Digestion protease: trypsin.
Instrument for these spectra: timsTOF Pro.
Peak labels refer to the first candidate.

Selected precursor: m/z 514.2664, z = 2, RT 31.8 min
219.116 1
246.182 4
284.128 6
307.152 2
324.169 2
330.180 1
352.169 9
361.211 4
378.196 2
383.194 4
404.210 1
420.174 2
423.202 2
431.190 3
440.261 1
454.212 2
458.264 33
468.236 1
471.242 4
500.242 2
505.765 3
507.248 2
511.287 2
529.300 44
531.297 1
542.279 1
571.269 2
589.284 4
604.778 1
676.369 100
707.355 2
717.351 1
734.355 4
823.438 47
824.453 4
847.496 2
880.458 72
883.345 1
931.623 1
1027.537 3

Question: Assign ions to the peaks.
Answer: 246.182 y2 | 324.169 a3 | 352.169 b3 | 361.211 y3 | 383.194 int(APDV) | 423.202 int(GFFA) | 458.264 y4 | 511.287 y5-H2O | 529.300 y5 | 676.369 y6 | 823.438 y7 | 880.458 y8

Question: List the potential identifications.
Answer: FGFFAPDVK (confidence 99%)

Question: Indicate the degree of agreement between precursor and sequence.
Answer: That is an error of +0.8 ppm, since the calculated m/z is 514.2660.